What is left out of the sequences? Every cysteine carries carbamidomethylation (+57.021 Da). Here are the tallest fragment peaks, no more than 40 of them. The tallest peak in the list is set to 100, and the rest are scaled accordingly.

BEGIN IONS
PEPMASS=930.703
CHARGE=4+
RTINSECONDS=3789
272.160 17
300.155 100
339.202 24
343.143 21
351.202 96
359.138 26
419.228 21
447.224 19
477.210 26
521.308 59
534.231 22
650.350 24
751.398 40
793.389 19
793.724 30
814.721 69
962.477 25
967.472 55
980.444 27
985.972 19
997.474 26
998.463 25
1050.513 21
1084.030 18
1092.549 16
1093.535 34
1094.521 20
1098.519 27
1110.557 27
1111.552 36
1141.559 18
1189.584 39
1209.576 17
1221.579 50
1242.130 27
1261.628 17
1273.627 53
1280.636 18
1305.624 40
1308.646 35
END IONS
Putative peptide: GELFGPNGPQLPAPNM[Oxidation]LMM[Oxidation]DRIPLMSETEGLFGK (prob. 0.35) / GELFGPNGPQLPAPNMLM[Oxidation]M[Oxidation]DRIPLMSETEGLFGK (prob. 0.30) / GELFGPNGPQLPAPNM[Oxidation]LM[Oxidation]MDRIPLMSETEGLFGK (prob. 0.25)
Precursor neutral mass: 3718.783 Da
Fragment annotation (top candidate): 351.202 = y3 | 521.308 = y5 | 650.350 = y6 | 751.398 = y7 | 967.472 = y9 | 1098.519 = y10 | 1308.646 = y12 | 985.972 = y17^2 | 1221.579 = y21^2 | 814.721 = y21^3 | 1305.624 = y23^2 | 300.155 = b3 | 447.224 = b4 | 997.474 = b10 | 1110.557 = b11 | 1189.584 = y21-CH4SO^2 | 1273.627 = y23-CH4SO^2 | 980.444 = b10-NH3 | 1092.549 = b11-H2O | 1093.535 = b11-NH3 | 1261.628 = b13-NH3 | 272.160 = a3 | 419.228 = a4 | 339.202 = internal-PQL | 359.138 = internal-PNM[Oxidation] | 1111.552 = b11 isotope

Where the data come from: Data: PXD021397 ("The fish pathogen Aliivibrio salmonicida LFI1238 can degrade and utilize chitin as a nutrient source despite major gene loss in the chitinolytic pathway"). Taxonomy: Aliivibrio salmonicida LFI1238. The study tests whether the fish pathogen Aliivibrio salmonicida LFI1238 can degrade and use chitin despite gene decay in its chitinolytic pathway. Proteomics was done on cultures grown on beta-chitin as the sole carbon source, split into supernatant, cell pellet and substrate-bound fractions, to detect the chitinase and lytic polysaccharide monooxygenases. Conditions of this sample: strain: LFI1238; medium: minimal medium with 1% beta-chitin as sole carbon source; time: mid-exponential phase. Digest: trypsin. MS2 spectra: HCD, acquired on Q Exactive.